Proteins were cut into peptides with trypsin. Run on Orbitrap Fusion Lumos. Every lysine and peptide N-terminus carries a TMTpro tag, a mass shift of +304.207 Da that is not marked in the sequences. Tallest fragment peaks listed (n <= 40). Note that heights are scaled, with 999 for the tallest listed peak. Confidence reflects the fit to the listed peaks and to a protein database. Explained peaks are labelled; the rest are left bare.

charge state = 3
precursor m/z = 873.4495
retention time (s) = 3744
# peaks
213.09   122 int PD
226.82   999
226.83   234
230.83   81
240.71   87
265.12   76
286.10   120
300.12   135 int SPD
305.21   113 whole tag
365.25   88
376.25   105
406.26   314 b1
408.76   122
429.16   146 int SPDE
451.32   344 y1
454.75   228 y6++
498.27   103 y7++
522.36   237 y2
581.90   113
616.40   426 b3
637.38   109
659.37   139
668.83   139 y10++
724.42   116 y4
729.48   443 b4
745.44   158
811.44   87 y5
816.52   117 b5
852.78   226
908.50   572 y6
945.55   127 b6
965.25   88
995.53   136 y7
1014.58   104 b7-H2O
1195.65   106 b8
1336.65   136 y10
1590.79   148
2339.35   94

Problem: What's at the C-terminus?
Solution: Lysine, K.

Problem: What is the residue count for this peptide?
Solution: It contains 19 residues.

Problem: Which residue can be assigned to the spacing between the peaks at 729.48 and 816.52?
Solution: Between the peaks lies a gap of 87.04, matching serine (S), for which the residue mass is 87.03.

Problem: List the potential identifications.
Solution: TPIISESYSPDESPSSDAK (confident)

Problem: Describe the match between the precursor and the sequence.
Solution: +0.4 ppm, based on a calculated m/z of 873.4491.

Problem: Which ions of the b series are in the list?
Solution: b1, b3, b4, b5, b6 and b8.